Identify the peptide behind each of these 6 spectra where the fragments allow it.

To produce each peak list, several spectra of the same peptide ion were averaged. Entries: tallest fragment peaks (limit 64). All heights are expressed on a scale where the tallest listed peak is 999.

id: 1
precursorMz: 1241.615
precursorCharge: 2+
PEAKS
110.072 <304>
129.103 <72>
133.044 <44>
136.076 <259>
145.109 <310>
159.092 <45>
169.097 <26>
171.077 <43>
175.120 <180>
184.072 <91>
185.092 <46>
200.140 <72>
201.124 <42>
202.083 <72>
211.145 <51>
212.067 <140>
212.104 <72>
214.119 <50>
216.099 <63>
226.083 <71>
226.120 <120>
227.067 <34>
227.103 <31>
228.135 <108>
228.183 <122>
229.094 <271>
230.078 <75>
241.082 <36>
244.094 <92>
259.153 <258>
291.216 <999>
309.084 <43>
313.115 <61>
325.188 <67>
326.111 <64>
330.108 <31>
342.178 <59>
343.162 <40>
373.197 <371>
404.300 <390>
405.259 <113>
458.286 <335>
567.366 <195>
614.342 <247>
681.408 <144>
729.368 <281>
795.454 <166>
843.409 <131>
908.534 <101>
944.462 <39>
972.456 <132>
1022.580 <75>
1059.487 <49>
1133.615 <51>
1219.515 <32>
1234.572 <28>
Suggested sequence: (+144.10)-NNLQDNESC(+57.02)IQNLNNYLK(+144.10)
Match probability: 0.99
Molecular formula: C98[13C]6H168N30[15N]2O36S
Calculated monoisotopic mass: 2481.2162 Da
Fragment matches: immonium C(cam) = 133.044, immonium Y = 136.076, cleaved tag = 145.109, NL-CO internal = 200.140, DN-CO internal = 202.083, QD-CO internal = 216.099, NL internal = 228.135, NN internal = 229.094, DN internal = 230.078, QD internal = 244.094, b1 = 259.153, y1 = 291.216, NLN internal = 342.178, b2 = 373.197, y2 = 404.300, a3 = 458.286, y3 = 567.366, b4 = 614.342, y4 = 681.408, b5 = 729.368, y5 = 795.454, b6 = 843.409, y6 = 908.534, a7 = 944.462, b7 = 972.456, y7 = 1022.580, b8 = 1059.487, y8-NH3 = 1133.615, b9 = 1219.515

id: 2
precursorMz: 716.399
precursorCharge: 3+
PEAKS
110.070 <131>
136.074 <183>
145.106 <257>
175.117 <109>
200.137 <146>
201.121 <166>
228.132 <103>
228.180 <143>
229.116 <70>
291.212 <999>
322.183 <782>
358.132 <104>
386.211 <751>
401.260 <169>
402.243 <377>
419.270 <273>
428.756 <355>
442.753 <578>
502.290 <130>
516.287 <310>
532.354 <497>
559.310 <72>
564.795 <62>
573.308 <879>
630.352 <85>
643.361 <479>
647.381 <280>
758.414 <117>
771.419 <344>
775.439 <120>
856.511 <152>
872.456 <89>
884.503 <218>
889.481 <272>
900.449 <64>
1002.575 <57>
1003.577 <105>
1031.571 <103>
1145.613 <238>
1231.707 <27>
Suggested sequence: (+144.10)-NRLDQLFNINQDLQK(+144.10)
Match probability: 0.99
Molecular formula: C88[13C]6H155N27[15N]2O28
Calculated monoisotopic mass: 2146.1738 Da
Fragment matches: cleaved tag = 145.106, NI-CO internal = 200.137, LD-CO internal = 201.121, NI internal = 228.132, LD internal = 229.116, y1 = 291.212, b4(2+) = 322.183, NQD internal = 358.132, b5(2+) = 386.211, y2-H2O = 401.260, y2-NH3 = 402.243, y2 = 419.270, b6(2+) = 442.753, b7(2+) = 516.287, y3 = 532.354, b8-NH3(2+) = 564.795, b8(2+) = 573.308, y4-NH3 = 630.352, b4 = 643.361, y4 = 647.381, y5-NH3 = 758.414, b5 = 771.419, y5 = 775.439, a6 = 856.511, y6-NH3 = 872.456, b6 = 884.503, y6 = 889.481, y7 = 1002.575, a7 = 1003.577, b7 = 1031.571, b8 = 1145.613

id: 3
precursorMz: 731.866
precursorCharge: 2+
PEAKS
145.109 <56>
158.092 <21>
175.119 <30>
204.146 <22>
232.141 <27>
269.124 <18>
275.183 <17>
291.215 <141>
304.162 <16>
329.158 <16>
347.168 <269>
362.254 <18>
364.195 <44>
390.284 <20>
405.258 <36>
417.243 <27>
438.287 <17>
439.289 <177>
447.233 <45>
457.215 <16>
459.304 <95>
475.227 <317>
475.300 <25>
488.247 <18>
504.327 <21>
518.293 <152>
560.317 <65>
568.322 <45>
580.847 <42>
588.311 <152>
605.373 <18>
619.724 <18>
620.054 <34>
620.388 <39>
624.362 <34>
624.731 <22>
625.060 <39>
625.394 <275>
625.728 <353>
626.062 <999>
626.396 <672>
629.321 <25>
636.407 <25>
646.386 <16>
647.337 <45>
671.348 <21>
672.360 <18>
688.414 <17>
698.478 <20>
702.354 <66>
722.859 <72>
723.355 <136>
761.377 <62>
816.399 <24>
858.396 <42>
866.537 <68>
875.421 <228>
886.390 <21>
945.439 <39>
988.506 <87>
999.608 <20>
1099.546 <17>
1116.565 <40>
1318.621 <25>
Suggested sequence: (+144.10)-SDQINNETLER
Match probability: 0.99
Molecular formula: C56[13C]3H99N18[15N]O24
Calculated monoisotopic mass: 1461.7181 Da
Fragment matches: cleaved tag = 145.109, y1-NH3 = 158.092, y1 = 175.119, a1 = 204.146, b1 = 232.141, y2 = 304.162, b2-H2O = 329.158, b2 = 347.168, y3 = 417.243, a3 = 447.233, b3-H2O = 457.215, b3 = 475.227, y4 = 518.293, a4 = 560.317, b4 = 588.311, y5-H2O = 629.321, y5 = 647.337, b5 = 702.354, precursor-H2O(2+) = 722.859, precursor-NH3(2+) = 723.355, y6 = 761.377, b6 = 816.399, y7-NH3 = 858.396, y7 = 875.421, b7 = 945.439, y8 = 988.506, y9-NH3 = 1099.546, y9 = 1116.565

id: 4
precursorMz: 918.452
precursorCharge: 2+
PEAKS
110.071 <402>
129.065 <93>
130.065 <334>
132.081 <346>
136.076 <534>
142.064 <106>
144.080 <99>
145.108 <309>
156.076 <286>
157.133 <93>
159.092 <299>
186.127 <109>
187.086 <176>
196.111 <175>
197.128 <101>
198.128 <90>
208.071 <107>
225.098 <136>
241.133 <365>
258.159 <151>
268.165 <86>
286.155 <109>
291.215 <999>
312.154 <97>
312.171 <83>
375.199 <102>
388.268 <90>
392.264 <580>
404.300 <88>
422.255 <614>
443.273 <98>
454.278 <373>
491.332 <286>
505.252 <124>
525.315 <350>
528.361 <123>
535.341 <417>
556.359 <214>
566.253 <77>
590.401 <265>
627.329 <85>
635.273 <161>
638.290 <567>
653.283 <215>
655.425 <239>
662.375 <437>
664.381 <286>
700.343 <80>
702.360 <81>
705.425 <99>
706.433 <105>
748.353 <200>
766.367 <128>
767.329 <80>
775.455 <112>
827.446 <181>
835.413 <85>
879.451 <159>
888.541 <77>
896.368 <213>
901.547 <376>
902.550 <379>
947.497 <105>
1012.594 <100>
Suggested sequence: (+144.10)-NYTDEELYELMK(+144.10)
Match probability: 0.99
Molecular formula: C76[13C]6H126N16[15N]2O27S
Calculated monoisotopic mass: 1834.8903 Da
Fragment matches: immonium Y = 136.076, cleaved tag = 145.108, y1 = 291.215, y2 = 422.255, b3-H2O = 505.252, y3 = 535.341, b4 = 638.290, y4 = 664.381, b5 = 767.329, y5 = 827.446, b6 = 896.368

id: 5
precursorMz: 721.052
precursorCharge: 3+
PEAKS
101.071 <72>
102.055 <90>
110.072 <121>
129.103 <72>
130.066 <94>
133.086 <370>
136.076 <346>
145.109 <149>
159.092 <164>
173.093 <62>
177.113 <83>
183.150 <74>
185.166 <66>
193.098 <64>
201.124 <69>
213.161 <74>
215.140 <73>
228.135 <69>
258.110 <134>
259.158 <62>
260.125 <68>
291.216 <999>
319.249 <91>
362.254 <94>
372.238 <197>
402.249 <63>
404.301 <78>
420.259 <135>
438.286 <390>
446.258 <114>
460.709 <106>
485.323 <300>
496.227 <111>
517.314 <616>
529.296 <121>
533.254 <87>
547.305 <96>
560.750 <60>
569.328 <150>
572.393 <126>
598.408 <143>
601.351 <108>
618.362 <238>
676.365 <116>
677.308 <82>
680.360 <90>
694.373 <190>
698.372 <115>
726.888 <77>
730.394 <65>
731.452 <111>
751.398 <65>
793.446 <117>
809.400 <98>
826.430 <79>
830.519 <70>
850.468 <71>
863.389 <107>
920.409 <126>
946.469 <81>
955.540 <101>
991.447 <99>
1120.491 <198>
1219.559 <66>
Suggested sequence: (+144.10)-NIIINQDFLTDEYFK(+144.10)
Match probability: 0.99
Molecular formula: C95[13C]6H153N21[15N]2O29
Calculated monoisotopic mass: 2160.1347 Da
Fragment matches: immonium Q = 101.071, immonium E = 102.055, immonium Y = 136.076, cleaved tag = 145.109, y1 = 291.216, b2 = 372.238, y2 = 438.286, b3 = 485.323, b4 = 598.408, y3 = 601.351, y4 = 730.394, y6 = 946.469, b7 = 955.540

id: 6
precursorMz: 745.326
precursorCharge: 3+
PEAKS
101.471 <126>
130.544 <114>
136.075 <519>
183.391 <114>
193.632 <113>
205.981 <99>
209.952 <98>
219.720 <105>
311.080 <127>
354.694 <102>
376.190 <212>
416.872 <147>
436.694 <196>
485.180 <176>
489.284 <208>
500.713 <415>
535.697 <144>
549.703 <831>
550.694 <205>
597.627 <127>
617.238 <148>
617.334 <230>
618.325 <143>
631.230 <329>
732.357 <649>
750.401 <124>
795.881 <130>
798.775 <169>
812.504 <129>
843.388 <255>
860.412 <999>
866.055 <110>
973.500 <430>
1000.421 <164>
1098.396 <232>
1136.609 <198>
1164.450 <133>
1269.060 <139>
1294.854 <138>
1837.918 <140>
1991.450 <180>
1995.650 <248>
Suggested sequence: (+144.10)-S(+79.97)HFSGDNEYIQDQLSNR
Match probability: 0.65
Not ruled out: (+144.10)-SHFS(+79.97)GDNEYIQDQLSNR 0.30
Fragment matches (top candidate): immonium Y = 136.075, y3 = 376.190, b7(2+) = 485.180, y4 = 489.284, b8-H3PO4(2+) = 500.713, b8(2+) = 549.703, y5 = 617.334, b9(2+) = 631.230, y6 = 732.357, y7-NH3 = 843.388, y7 = 860.412, y8 = 973.500, b8-H3PO4 = 1000.421, b8 = 1098.396

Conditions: Origin (species): Plasmodium falciparum. Precursor fragmentation: HCD.